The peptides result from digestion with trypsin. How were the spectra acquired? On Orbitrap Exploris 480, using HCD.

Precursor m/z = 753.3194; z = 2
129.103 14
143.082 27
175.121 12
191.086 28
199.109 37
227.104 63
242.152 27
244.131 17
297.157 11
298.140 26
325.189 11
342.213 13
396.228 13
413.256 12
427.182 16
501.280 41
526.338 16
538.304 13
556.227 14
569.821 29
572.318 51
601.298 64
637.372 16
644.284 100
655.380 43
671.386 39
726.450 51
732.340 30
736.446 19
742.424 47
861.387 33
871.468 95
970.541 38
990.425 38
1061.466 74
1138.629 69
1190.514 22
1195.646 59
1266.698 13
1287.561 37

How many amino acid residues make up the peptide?
13 residues in total.

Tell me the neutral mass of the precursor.
By the relation M = (m/z − 1.00728) × 2, M is 1504.624 Da.

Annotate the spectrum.
175.12 y(1) +R | 601.30 y(5) | 732.34 y(6) +M | 861.39 y(7) +E | 990.43 y(8) +E | 1061.47 y(9) +A | 1190.51 y(10) +E | 1287.56 y(11) +P | 644.28 y(11) 2+ | 191.09 a(2) | 298.14 internal PEA | 556.23 internal PEAEE

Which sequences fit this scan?
SMPEAEEMPEAER
Probability correct: 99%

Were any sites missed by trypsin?
It has none.